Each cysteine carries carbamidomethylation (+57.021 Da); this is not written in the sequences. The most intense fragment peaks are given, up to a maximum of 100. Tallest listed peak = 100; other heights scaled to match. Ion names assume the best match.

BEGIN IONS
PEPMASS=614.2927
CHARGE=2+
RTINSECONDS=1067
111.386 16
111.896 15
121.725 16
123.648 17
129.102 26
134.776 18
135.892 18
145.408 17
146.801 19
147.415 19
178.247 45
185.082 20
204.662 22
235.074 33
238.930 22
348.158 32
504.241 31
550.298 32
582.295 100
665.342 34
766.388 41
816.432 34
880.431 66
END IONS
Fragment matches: y6+ = 665.342, y7+ = 766.388, y8+ = 880.431, b2+ = 235.074, b3+ = 348.158, y8-CH4SO+ = 816.432, prec-CH4SO++ = 582.295
First choice: M(ox)SINTGGM(ox)TKR
Estimated confidence: 90%
Modifications: oxidation on M1 and oxidation on M8; Chemical formula: C47H86N16O18S2; Calculated mass: 1226.5747 Da; Mass error: -3.2 ppm; Matched intensity: 49%; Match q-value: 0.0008; Observed mass: 1226.571 Da; Order not fixed by the main ion series: M1-S2, G6-R11

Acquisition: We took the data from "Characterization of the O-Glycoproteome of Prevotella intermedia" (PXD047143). The origin of the sample is Prevotella intermedia ATCC 25611 = DSM 20706. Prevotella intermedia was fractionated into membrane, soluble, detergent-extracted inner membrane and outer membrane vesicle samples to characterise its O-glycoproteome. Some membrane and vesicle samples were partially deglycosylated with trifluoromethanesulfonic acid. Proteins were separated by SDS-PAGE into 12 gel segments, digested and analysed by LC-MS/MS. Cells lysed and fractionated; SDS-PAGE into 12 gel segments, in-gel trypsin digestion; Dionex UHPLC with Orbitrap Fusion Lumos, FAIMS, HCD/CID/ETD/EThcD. Digestion was done with trypsin. The mass spectrometer used for acquisition was Orbitrap Fusion Lumos.